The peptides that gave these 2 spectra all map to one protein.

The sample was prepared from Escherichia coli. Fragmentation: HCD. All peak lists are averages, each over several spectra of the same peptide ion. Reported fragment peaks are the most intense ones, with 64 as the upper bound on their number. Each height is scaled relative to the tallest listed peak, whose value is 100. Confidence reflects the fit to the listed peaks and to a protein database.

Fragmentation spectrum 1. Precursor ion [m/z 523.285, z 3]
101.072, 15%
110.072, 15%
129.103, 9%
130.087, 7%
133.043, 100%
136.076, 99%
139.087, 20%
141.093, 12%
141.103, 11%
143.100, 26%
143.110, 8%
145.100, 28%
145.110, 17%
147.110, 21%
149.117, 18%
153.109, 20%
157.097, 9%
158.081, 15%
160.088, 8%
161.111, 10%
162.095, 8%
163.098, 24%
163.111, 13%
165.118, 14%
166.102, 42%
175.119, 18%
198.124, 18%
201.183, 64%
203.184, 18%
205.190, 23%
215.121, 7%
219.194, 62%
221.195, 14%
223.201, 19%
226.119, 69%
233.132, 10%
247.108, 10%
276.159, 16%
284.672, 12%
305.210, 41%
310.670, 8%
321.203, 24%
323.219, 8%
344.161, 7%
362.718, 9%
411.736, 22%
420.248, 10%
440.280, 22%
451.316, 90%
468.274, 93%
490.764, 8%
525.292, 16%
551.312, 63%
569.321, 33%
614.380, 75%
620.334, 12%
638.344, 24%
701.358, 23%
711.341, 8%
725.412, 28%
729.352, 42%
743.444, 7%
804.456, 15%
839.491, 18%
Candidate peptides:
* [+304.2054]-YTC[+57.0215]PQYK[+304.2054]: almost certain
Assigned peaks: {"101.072": "Q immonium", "133.043": "C(cam) immonium", "136.076": "Y immonium", "305.210": "intact tag", "411.736": "y4-NH3²⁺", "420.248": "y4²⁺", "440.280": "a1", "451.316": "y1", "468.274": "b1", "551.312": "b2-H2O", "569.321": "b2", "614.380": "y2", "701.358": "a3", "711.341": "b3-H2O", "725.412": "y3-NH3", "729.352": "b3", "839.491": "y4"}

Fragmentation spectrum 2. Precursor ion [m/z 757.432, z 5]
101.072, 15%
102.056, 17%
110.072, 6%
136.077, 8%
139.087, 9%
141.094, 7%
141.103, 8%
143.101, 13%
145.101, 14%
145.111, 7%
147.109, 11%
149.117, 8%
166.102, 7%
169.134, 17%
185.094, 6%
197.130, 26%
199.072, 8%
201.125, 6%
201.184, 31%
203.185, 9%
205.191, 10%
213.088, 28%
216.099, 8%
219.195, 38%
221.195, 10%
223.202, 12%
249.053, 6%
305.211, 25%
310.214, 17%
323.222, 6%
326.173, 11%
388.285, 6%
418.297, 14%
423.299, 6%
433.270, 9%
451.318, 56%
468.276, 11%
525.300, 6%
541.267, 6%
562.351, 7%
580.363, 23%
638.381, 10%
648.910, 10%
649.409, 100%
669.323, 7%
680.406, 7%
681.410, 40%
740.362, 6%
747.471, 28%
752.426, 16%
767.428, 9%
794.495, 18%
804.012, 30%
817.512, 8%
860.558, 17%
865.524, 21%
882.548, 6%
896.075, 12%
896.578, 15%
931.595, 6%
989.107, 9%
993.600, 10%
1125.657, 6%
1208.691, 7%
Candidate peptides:
* [+304.2054]-YGLNIK[+304.2054]PVILAADGSEPDLSQQALTEK[+304.2054]: almost certain
Assigned peaks: {"101.072": "Q immonium", "102.056": "E immonium", "136.077": "Y immonium", "169.134": "internal-PV-CO", "185.094": "internal-PD-CO", "197.130": "internal-PV", "201.125": "internal-LS", "213.088": "internal-PD", "216.099": "internal-SQ", "305.211": "intact tag", "310.214": "internal-PVI", "326.173": "internal-PDL", "423.299": "internal-PVIL", "433.270": "y5²⁺", "451.318": "y1", "468.276": "b1", "525.300": "b2", "541.267": "internal-PDLSQ", "562.351": "y2-H2O", "580.363": "y2", "638.381": "b3", "649.409": "b6²⁺", "669.323": "internal-PDLSQQ", "681.410": "y3", "747.471": "b8²⁺", "752.426": "b4", "767.428": "y11²⁺", "794.495": "y4", "804.012": "b9²⁺", "860.558": "b10²⁺", "896.075": "b11²⁺", "896.578": "b11²⁺ 13C", "931.595": "b12²⁺", "989.107": "b13²⁺", "993.600": "y6", "1125.657": "b16²⁺", "1208.691": "y8"}

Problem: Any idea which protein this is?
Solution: Leucine--tRNA ligase (leuS, P07813).

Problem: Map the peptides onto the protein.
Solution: YGLNIKPVILAADGSEPDLSQQALTEK (352-378), YTCPQYK (503-509).

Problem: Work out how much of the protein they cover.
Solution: 34 of 860 residues (4%).